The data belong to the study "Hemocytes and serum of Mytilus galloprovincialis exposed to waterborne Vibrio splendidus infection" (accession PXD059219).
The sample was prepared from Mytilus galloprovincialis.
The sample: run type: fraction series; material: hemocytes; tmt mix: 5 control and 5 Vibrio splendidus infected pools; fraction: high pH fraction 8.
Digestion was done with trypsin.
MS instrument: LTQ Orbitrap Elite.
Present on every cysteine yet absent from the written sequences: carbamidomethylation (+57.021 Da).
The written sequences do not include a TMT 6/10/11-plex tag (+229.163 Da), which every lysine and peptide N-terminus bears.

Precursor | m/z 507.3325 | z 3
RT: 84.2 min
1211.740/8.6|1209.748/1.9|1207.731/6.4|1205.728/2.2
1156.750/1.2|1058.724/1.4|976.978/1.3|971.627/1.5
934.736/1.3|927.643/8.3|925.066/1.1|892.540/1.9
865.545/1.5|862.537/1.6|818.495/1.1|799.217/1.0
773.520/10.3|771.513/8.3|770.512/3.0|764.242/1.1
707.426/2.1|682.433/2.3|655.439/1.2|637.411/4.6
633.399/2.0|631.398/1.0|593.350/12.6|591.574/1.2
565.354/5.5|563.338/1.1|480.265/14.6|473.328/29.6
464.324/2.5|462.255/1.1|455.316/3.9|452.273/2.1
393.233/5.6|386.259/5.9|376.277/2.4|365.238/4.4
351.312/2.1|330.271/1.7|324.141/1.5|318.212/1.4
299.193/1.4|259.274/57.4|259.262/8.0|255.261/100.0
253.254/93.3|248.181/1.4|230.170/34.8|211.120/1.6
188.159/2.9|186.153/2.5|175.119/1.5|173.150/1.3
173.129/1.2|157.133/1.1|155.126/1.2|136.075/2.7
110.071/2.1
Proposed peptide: YSLPKPK, 0.45 / YSIPKPK, 0.45
Leucine and isoleucine cannot be told apart here.
Observed mass: 1518.976 Da
Ions assigned, assuming the first: {"y1": 376.277, "y2": 473.328, "y4": 927.643, "y4 2+": 464.324, "b1": 393.233, "b2": 480.265, "b3": 593.350, "y2-H2O": 455.316, "b2-H2O": 462.255, "a1": 365.238, "a2": 452.273, "a3": 565.354, "Imm-Y": 136.075, "whole tag": 230.170}